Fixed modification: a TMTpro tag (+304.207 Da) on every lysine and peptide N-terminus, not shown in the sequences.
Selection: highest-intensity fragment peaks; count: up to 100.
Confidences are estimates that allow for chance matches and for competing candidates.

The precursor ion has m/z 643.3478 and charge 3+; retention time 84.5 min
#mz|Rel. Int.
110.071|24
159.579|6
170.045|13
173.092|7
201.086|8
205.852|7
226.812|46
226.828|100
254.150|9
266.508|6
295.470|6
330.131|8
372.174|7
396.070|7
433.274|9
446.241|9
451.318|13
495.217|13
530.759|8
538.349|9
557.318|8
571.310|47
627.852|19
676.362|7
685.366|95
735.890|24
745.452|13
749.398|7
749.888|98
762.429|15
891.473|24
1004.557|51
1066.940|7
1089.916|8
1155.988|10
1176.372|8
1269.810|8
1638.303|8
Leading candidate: QISEELHLDEILNA
Confidence in the match: 99%
Close rivals: none
Theoretical neutral mass: 1927.0223 Da | Precursor mass error: -0.4 ppm | Cleavages seen: 8 of 13 | Neutral mass: 1927.022 Da | Residues whose order the peaks leave open: I2-E4, I11-A14
Annotation:
ion	m/z
b1	433.274
b4	762.429
b5	891.473
b6	1004.557
b7^2	571.310
b8^2	627.852
b9^2	685.366
b10^2	749.888
b9-H2O^2	676.362
int EEL	372.174
int HLDE	495.217
Imm-H	110.071

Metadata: Enzymatic digestion was performed using trypsin. The instrument used was Orbitrap Fusion Lumos.